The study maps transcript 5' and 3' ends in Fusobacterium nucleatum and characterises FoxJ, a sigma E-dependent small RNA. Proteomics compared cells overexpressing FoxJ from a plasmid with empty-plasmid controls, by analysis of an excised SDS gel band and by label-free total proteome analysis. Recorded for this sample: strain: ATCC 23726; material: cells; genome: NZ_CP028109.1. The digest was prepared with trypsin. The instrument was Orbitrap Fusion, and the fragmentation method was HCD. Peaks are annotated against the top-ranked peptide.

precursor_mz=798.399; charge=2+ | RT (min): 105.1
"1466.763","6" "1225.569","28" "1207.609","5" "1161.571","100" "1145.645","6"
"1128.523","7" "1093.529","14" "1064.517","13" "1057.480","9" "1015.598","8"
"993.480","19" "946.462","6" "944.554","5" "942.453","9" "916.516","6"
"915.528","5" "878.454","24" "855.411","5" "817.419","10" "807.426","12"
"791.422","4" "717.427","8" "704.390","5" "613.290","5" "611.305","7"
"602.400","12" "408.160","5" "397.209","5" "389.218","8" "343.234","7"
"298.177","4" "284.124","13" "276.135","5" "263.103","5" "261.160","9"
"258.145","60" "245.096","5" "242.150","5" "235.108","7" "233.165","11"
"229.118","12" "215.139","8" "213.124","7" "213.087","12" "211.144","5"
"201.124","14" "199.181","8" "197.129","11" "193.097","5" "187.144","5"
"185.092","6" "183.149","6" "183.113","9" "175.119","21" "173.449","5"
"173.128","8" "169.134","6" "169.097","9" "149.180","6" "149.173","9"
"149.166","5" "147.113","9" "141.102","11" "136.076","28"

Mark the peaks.
175.119: y1 | 942.453: y7 | 1057.480: y8 | 1128.523: y9 | 1225.569: y10 | 613.290: y10^2 | 258.145: b3 | 704.390: y5-CH4SO | 791.422: y6-CH4SO | 878.454: y7-CH4SO | 993.480: y8-CH4SO | 1064.517: y9-CH4SO | 1161.571: y10-CH4SO | 284.124: internal PAD | 397.209: internal IPAD

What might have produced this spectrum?
1. SGIIPADSSFLWM[Oxidation]R: 98%

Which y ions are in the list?
y1, y7, y8, y9 and y10.